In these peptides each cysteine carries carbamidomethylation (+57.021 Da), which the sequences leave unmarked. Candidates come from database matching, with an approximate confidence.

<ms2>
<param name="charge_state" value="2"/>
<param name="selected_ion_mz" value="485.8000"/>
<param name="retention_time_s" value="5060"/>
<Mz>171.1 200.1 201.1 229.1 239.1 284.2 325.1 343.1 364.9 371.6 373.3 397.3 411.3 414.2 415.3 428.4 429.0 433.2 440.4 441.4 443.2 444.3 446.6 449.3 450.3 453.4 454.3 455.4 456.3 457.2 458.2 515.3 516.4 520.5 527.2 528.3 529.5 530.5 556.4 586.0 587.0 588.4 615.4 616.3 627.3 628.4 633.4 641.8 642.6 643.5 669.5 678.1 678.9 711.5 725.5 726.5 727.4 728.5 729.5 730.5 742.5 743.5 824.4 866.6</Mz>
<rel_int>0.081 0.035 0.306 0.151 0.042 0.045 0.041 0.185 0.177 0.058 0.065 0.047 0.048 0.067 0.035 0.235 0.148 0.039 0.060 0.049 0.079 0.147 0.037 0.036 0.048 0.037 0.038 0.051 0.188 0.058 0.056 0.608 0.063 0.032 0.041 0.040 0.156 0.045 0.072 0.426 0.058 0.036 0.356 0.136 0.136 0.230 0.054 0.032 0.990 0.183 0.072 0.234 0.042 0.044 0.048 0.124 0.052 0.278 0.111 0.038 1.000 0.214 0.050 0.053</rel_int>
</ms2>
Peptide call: DINIAAIIK (very strong, 99%)
PTMs: none | Chemical formula: C44H79N11O13 | Calculated mass: 969.5859 Da | Error: -0.4 ppm | Intensity explained: 42% | Backbone bonds with an ion: 8 of 8 | Protein: ATP synthase subunit alpha (atpA, Q601Z7) | Protein positions: 4-12 | Organism: Mesomycoplasma hyopneumoniae | Neutral mass: 969.585 Da
Peaks accounted for:
y3: 373.3
y4: 444.3
y5: 515.3
y6: 628.4
y7: 742.5
y8^2: 428.4
b2: 229.1
b3: 343.1
b4: 456.3
b5: 527.2
b7: 711.5
b8: 824.4
y7-17: 725.5
b3-18: 325.1
a2: 201.1
b4+i: 457.2
y5+i: 516.4
y7+i: 743.5

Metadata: Species listed for the study: Mesomycoplasma hyopneumoniae 232 and Mycoplasma feriruminatoris. The sample: strain: 232; material: cells; medium: Hayflick medium without glucose with 0.5% sodium pyruvate; time: 48 h growth. The digestion used trypsin. Instrument = LTQ Orbitrap Velos; fragmentation = CID. Fragment m/z values are accurate only to about 0.5.